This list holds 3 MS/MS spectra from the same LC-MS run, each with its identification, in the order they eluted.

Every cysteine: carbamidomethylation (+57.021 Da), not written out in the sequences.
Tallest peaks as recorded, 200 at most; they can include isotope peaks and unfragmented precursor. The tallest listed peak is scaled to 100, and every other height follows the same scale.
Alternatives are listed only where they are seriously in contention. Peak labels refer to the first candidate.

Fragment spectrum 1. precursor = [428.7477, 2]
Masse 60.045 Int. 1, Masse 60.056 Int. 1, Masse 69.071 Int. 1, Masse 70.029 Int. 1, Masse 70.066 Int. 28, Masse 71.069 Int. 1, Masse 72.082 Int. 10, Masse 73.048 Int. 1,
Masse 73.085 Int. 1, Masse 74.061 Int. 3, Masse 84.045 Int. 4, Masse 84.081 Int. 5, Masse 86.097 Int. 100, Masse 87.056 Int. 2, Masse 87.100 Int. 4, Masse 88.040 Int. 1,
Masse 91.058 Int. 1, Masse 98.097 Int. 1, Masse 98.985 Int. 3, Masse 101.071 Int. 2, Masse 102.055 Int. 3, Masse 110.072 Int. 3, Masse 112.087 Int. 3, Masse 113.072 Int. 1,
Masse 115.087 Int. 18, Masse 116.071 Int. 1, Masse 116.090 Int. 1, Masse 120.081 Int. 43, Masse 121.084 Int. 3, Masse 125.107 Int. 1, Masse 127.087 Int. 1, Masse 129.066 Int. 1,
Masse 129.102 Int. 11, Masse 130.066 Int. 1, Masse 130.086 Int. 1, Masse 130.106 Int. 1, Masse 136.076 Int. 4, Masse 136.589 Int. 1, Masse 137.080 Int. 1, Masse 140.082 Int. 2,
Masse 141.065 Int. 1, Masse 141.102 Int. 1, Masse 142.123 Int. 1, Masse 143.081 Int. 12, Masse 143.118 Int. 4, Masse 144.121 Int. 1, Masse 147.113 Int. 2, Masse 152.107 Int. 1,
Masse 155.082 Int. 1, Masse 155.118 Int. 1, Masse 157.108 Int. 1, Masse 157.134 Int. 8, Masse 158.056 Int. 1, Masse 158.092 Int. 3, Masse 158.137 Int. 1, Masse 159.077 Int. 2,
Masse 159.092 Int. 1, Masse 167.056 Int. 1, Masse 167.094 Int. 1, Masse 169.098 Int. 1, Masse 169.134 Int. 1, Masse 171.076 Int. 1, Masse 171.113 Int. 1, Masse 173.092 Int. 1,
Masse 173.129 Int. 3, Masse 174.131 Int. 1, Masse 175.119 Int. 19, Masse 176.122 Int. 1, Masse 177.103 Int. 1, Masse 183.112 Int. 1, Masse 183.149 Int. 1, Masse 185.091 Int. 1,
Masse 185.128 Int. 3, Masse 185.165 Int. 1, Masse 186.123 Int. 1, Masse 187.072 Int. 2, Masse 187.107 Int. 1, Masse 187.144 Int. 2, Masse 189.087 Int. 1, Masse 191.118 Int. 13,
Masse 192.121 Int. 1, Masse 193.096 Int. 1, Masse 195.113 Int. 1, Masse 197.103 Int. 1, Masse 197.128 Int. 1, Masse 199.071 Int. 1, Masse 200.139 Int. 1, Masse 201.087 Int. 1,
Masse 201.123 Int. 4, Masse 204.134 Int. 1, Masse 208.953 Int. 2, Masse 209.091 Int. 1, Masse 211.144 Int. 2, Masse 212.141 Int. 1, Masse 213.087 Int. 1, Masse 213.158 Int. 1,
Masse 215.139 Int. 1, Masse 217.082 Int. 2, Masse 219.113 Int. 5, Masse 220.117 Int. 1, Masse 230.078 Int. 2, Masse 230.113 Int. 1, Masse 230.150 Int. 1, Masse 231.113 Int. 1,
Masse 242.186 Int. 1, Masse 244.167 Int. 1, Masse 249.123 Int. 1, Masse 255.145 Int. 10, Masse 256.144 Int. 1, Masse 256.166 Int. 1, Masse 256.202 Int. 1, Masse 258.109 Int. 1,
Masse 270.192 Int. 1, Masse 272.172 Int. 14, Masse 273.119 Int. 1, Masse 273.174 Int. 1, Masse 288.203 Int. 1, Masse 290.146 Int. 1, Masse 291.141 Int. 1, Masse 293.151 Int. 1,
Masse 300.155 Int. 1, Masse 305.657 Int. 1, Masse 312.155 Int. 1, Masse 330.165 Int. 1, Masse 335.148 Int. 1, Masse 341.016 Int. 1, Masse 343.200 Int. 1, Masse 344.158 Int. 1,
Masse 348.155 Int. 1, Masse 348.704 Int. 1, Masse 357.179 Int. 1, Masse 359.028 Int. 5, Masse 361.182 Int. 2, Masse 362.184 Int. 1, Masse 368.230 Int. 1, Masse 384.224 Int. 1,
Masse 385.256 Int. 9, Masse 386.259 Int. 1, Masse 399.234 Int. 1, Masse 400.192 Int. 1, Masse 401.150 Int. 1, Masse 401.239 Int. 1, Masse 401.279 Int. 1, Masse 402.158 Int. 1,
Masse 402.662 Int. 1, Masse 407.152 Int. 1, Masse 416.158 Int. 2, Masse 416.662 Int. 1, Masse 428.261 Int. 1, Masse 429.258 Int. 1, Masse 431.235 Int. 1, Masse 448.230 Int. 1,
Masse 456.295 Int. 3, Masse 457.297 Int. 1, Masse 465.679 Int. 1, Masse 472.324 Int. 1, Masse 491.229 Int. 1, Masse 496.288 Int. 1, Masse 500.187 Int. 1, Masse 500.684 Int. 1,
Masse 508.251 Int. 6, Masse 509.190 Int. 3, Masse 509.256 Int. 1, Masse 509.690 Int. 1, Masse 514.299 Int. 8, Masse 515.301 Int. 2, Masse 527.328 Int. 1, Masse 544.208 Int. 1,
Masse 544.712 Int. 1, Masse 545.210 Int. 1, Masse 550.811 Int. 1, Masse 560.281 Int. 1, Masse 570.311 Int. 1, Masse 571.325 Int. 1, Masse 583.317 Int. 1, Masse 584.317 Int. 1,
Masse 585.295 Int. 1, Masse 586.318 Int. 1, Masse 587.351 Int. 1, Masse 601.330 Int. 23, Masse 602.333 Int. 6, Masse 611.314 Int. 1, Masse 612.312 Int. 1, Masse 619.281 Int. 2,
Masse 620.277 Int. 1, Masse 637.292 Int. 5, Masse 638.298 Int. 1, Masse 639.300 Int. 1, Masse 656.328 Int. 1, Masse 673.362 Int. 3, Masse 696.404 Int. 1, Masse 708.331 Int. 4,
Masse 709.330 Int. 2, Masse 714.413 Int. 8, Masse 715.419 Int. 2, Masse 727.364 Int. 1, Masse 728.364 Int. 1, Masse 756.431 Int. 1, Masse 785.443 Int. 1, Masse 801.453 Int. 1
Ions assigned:
175.119  y1
272.172  y2
385.256  y3
514.299  y4
601.330  y5
714.413  y6
143.081  b2
256.166  b3
343.200  b4
157.108  y1-H2O
158.092  y1-NH3
255.145  y2-NH3
368.230  y3-NH3
496.288  y4-H2O
583.317  y5-H2O
696.404  y6-H2O
348.704  y6-H2O^2
384.224  y7-H2O^2
115.087  a2
157.134  int(AL-CO)
173.129  int(LS-CO)
183.112  int(LS-H2O)
183.149  int(LP-CO)
185.128  int(AL)
189.087  int(SE-CO)
199.071  int(SE-H2O)
201.123  int(LS)
211.144  int(LP)
217.082  int(SE)
312.155  int(LSE-H2O)
330.165  int(LSE)
60.045  imm S
70.066  imm P
84.045  imm E-H2O
86.097  imm L/I
102.055  imm E
112.087  imm R-NH3
71.069  imm P M+1
87.100  imm L/I M+1
116.090  a2 M+1
158.137  int(AL-CO) M+1
174.131  int(LS-CO) M+1
176.122  y1 M+1
273.174  y2 M+1
386.259  y3 M+1
515.301  y4 M+1
584.317  y5-H2O M+1
602.333  y5 M+1
715.419  y6 M+1
First choice: AALSELPR
Confidence: 0.99
Probably mixed in: FAEFADR, 2+, precursor 428.20. Ions: b2 219.113, y2 290.146, b3 348.155, y3 361.182, y4 508.251, y5 637.292, y6 708.331

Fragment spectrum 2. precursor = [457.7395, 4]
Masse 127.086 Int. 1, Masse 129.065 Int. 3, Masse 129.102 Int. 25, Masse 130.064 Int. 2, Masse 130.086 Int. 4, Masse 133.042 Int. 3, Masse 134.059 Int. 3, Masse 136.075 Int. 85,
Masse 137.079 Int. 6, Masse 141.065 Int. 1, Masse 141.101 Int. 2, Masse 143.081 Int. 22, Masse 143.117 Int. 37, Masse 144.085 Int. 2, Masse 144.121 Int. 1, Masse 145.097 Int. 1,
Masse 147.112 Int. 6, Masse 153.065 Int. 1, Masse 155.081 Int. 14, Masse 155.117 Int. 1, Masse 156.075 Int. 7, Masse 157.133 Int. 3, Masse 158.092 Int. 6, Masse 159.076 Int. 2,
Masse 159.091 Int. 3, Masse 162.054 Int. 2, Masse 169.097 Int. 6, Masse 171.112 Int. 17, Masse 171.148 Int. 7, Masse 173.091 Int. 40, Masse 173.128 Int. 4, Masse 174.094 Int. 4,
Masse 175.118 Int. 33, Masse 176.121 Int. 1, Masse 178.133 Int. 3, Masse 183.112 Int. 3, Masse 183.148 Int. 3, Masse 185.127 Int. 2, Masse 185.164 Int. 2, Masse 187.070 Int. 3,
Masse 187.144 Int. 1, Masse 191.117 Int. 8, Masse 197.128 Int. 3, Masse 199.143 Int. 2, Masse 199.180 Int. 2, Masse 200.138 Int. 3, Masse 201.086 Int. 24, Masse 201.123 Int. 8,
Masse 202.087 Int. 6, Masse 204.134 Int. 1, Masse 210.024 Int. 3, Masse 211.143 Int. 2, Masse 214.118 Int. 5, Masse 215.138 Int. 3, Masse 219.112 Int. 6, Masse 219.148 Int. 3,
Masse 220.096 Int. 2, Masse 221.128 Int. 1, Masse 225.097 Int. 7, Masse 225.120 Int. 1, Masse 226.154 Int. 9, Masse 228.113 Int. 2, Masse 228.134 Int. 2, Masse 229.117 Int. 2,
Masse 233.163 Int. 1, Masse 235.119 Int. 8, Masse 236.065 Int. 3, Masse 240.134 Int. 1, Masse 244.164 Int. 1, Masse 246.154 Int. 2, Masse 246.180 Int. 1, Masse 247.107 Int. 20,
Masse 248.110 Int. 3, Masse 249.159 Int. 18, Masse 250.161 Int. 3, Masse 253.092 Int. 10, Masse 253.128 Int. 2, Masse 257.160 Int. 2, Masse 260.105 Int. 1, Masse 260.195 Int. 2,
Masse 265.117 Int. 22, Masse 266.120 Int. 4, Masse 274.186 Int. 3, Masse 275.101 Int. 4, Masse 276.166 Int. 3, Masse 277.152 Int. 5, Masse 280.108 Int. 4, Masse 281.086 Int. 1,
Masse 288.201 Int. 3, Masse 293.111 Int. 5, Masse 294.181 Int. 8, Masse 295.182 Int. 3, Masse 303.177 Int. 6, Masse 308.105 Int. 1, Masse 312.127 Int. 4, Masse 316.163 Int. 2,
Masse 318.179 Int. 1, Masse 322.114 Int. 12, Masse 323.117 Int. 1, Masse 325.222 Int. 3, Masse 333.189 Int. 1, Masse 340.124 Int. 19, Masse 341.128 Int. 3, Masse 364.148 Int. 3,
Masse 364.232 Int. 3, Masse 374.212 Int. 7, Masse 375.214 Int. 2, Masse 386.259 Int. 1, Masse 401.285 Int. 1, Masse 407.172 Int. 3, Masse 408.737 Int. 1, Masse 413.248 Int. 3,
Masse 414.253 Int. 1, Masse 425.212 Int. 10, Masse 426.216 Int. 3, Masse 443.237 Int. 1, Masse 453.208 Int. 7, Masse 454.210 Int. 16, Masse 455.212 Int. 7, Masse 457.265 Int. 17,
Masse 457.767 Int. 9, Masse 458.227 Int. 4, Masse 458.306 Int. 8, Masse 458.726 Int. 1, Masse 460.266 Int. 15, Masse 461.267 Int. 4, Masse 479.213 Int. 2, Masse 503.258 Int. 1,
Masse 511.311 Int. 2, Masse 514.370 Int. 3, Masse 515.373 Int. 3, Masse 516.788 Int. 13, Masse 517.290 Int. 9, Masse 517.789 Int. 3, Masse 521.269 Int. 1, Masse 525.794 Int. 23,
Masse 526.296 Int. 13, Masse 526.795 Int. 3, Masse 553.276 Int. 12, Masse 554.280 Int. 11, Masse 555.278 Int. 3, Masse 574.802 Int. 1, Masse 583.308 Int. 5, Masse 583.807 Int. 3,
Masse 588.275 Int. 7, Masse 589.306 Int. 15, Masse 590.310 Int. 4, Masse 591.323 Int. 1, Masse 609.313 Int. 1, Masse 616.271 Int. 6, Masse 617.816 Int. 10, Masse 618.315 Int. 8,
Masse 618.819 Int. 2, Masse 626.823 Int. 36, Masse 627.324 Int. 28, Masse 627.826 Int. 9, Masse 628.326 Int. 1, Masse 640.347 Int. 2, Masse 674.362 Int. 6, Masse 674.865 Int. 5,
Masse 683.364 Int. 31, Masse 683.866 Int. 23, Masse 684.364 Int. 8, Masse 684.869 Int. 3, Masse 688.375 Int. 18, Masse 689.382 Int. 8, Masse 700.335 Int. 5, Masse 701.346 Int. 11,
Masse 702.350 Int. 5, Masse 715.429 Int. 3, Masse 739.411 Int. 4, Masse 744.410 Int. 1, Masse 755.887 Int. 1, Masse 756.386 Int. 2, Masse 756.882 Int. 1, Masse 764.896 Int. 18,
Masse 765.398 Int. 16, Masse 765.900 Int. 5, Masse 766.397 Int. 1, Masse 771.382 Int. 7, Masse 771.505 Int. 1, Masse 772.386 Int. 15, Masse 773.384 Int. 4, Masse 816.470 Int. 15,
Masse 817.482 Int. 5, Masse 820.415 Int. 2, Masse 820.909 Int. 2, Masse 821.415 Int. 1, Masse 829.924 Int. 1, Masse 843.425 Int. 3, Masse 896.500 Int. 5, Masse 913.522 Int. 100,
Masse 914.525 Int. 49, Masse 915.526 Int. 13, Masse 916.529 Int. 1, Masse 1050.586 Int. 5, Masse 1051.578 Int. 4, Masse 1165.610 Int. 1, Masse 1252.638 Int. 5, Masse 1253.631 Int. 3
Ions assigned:
175.118  y1
274.186  y2
460.266  y3
589.306  y4
688.375  y5
816.470  y6
408.737  y6^2
913.522  y7
1050.586  y8
525.794  y8^2
1165.610  y9
583.308  y9^2
1252.638  y10
626.823  y10^2
683.364  y11^2
764.896  y12^2
553.276  y13^3
171.112  b2
158.092  y1-NH3
257.160  y2-NH3
443.237  y3-NH3
896.500  y7-NH3
516.788  y8-H2O^2
617.816  y10-H2O^2
674.362  y11-H2O^2
755.887  y12-H2O^2
756.386  y12-NH3^2
820.415  y13-H2O^2
143.117  a2
173.091  int(AE-CO)
173.128  int(LS-CO)
183.112  int(LS-H2O)
201.086  int(AE)
201.123  int(LS)
225.097  int(DH-CO)
226.154  int(PK)
229.117  int(VE)
235.119  int(HP)
249.159  int(YL-CO)
253.092  int(DH)
265.117  int(EY-CO)
275.101  int(EY-H2O)
277.152  int(YL)
293.111  int(EY)
322.114  int(SDH-H2O)
325.222  int(PKV)
340.124  int(SDH)
364.148  int(AEY)
453.208  int(LSDH)
479.213  int(YLSD)
640.347  int(PKVEW)
739.411  int(PKVEWV)
136.075  imm Y
159.091  imm W
137.079  imm Y M+1
144.121  a2 M+1
174.094  int(AE-CO) M+1
176.121  y1 M+1
250.161  int(YL-CO) M+1
266.120  int(EY-CO) M+1
323.117  int(SDH-H2O) M+1
341.128  int(SDH) M+1
461.267  y3 M+1
517.290  y8-H2O^2 M+1
517.789  y8-H2O^2 M+2
526.296  y8^2 M+1
526.795  y8^2 M+2
583.807  y9^2 M+1
590.310  y4 M+1
618.315  y10-H2O^2 M+1
618.819  y10-H2O^2 M+2
627.324  y10^2 M+1
627.826  y10^2 M+2
628.326  y10^2 M+3
674.865  y11-H2O^2 M+1
683.866  y11^2 M+1
684.364  y11^2 M+2
684.869  y11^2 M+3
689.382  y5 M+1
756.882  y12-NH3^2 M+1
765.398  y12^2 M+1
765.900  y12^2 M+2
766.397  y12^2 M+3
914.525  y7 M+1
915.526  y7 M+2
916.529  y7 M+3
1253.631  y10 M+1
First choice: VAEYLSDHPKVEWVR
Confidence: 0.99
Probably mixed in: LLHFLEGGEAGAR, 3+, precursor 457.25. Ions: y2 246.154, y3 303.177, b3 364.232, y4 374.212, y5 503.258

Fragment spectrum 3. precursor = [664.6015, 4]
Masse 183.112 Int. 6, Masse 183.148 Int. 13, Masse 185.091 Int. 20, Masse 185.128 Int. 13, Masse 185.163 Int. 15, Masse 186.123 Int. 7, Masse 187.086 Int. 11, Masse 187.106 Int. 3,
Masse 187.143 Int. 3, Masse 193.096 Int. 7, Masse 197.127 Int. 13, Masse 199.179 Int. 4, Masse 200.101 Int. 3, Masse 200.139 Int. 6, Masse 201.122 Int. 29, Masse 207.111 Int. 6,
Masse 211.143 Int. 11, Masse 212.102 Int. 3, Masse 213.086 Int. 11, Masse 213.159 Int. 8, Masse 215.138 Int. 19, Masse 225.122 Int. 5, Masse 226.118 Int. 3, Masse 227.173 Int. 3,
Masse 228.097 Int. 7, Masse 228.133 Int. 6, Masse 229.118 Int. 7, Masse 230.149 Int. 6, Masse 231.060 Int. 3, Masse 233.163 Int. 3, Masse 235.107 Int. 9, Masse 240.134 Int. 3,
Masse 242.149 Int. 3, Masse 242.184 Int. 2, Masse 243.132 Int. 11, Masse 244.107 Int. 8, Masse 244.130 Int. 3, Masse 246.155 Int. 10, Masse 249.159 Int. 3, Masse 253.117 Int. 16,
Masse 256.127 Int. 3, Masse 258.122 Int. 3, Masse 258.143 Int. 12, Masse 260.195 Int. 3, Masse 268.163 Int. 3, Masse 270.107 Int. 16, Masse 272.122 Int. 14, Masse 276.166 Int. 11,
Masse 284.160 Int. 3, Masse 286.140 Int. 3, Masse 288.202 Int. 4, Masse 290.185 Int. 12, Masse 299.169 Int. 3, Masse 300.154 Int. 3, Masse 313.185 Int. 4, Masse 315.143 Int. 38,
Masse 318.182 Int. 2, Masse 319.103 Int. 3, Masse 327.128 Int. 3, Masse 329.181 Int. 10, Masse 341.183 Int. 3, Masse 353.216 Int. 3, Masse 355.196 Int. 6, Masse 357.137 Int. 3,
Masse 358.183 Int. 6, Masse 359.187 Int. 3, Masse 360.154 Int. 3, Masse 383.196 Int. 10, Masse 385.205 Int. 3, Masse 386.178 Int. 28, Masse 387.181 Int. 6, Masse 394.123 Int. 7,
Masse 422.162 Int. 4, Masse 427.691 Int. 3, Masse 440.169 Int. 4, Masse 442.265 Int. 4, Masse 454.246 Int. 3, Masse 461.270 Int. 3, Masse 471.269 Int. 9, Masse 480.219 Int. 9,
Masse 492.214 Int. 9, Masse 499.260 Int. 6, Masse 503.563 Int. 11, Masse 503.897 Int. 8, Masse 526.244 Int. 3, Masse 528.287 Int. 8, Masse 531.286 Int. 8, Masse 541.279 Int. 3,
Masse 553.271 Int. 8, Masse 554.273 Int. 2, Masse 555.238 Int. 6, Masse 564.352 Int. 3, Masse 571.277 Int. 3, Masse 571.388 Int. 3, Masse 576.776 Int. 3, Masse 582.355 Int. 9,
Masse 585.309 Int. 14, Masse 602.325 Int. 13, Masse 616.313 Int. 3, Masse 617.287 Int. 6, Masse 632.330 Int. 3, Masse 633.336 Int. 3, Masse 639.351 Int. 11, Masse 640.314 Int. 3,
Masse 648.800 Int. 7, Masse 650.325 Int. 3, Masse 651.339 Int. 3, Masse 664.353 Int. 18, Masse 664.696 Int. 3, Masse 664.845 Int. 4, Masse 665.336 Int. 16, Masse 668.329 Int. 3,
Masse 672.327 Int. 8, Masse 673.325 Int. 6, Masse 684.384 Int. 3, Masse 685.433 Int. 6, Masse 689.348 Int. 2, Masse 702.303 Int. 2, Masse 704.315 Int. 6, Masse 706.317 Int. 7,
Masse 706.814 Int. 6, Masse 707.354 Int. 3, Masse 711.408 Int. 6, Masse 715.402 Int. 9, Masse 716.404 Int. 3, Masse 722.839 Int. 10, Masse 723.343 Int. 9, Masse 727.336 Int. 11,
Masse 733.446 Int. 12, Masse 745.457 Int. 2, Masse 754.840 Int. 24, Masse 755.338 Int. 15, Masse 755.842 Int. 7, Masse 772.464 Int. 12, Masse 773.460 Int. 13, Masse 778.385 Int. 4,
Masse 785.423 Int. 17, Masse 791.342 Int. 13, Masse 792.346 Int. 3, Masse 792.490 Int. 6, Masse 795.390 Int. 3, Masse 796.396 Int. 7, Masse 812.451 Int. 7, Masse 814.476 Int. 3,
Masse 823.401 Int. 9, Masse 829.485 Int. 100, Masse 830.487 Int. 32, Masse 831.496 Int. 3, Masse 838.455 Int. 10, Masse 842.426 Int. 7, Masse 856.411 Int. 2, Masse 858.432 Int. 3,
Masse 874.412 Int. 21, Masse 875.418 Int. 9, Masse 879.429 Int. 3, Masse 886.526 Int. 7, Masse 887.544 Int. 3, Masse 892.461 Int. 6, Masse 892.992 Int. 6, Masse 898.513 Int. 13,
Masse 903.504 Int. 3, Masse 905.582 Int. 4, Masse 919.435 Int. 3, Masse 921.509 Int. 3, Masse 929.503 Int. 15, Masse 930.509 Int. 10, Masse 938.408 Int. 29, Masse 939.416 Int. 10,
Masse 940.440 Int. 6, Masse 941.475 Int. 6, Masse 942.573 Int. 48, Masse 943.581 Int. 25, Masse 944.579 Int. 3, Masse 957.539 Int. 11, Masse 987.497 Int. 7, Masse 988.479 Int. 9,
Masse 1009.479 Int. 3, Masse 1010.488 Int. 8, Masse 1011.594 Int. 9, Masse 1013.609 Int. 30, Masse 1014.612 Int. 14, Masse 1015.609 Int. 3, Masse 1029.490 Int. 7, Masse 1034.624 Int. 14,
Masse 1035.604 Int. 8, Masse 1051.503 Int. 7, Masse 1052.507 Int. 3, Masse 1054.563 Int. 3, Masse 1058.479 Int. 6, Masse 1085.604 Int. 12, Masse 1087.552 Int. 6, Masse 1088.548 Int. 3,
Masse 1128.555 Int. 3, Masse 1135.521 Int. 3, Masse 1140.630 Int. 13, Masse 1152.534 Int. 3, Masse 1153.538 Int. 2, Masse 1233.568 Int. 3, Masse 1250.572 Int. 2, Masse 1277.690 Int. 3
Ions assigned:
246.155  y2
480.219  y4
617.287  y5
704.315  y6
791.342  y7
938.408  y8
1051.503  y9
526.244  y9^2
1152.534  y10
576.776  y10^2
648.800  y12^2
706.317  y13^2
754.840  y14^2
503.563  y14^3
185.091  b2
284.160  b3
341.183  b4
582.355  b6
792.490  b8
905.582  b9
1034.624  b10
640.314  y6-CH4SO
874.412  y8-CH4SO
987.497  y9-CH4SO
1088.548  y10-CH4SO
1135.521  y10-NH3
722.839  y14-CH4SO^2
564.352  b6-H2O
313.185  a4
503.897  y14^3 M+1
706.814  y13^2 M+1
723.343  y14-CH4SO^2 M+1
755.338  y14^2 M+1
755.842  y14^2 M+2
792.346  y7 M+1
875.418  y8-CH4SO M+1
939.416  y8 M+1
1052.507  y9 M+1
1153.538  y10 M+1
First choice: SPVGKLPLLELPDGSTIFSSHSM(ox)AR
Confidence: 0.90

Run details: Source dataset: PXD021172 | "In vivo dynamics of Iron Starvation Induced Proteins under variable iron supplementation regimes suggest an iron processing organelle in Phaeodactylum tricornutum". The analysed material came from Phaeodactylum tricornutum. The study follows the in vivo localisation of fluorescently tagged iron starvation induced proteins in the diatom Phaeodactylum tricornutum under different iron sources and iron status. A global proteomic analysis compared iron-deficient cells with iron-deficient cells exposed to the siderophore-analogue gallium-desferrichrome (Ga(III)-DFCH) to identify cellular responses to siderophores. Sample conditions: material: cells. Proteins were digested with trypsin. Measured on Q Exactive Plus.